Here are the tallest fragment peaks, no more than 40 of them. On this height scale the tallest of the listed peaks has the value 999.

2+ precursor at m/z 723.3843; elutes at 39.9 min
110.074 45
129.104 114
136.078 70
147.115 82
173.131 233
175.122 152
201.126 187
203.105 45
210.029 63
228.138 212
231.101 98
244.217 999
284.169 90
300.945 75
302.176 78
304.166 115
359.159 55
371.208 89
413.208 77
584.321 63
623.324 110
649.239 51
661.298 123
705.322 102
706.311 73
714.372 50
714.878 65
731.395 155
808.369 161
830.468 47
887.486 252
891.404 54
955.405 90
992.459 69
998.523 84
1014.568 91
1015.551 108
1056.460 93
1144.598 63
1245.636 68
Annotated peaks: [(147.12, "y1+ +K"), (371.21, "y3+ +SH"), (584.32, "y5+ +NV"), (731.40, "y6+ +F"), (830.47, "y7+ +V"), (887.49, "y8+ +G"), (1015.55, "y9+ +Q"), (1144.60, "y10+ +E"), (1245.64, "y11+ +T"), (623.32, "y11++"), (201.13, "b2+ +SL"), (302.18, "b3+ +T"), (129.10, "y1-H2O+"), (998.52, "y9-NH3+"), (413.21, "b4-H2O+"), (173.13, "a2+"), (714.37, "parent-H2O++"), (714.88, "parent-NH3++"), (359.16, "int. TEQ"), (110.07, "H immonium")]
Match: SLTEQGVFNVSHK [99%]
PTMs: none
Molecular formula: C63H100N18O21
Calculated mass: 1444.7310 Da
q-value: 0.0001
Protein's organism: Brochothrix thermosphacta
Measured neutral mass: 1444.754 Da
Stretches of unproven order: S1-L2, N9-V10, S11-H12

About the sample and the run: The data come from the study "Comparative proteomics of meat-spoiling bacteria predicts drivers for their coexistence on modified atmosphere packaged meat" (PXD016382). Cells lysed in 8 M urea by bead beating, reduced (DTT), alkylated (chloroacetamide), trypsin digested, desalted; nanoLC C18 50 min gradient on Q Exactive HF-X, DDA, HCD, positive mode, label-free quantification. The sample: material: bacterial cells; medium: meat simulation medium; time: exponential growth phase. Digested with trypsin. Fragmentation: HCD; instrument: Q Exactive HF-X.